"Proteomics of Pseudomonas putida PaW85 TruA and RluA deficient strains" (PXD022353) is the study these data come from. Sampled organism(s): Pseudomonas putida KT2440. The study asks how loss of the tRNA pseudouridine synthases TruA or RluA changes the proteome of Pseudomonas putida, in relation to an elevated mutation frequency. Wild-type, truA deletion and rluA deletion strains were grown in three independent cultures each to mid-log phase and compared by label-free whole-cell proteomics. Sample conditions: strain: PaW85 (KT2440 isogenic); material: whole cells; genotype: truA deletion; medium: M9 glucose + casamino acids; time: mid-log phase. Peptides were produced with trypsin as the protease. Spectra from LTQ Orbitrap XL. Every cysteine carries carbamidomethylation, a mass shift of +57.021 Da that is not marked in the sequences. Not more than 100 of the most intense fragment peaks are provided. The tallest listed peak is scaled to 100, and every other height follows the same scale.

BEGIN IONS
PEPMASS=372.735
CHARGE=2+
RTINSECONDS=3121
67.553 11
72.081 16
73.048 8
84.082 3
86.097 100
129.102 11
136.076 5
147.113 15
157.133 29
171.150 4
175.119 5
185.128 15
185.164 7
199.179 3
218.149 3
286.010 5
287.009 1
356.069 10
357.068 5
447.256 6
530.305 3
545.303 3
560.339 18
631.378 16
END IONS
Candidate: LALTQAK
Confidence: 0.98
Share of listed intensity explained: 72%; Bond coverage: 5 of 6; From protein: Protein translocase subunit SecD (secD, Q88PL5); Position in protein: 216-222; Species: Pseudomonas putida; Precursor neutral mass: 743.455 Da; Residues whose order the peaks leave open: T4-Q5
Fragment annotation:
- y1, 147.113
- y2, 218.149
- y4, 447.256
- y5, 560.339
- y6, 631.378
- b2, 185.128
- y1-H2O, 129.102
- a2, 157.133
- Imm-K-NH3, 84.082
- Imm-L/I, 86.097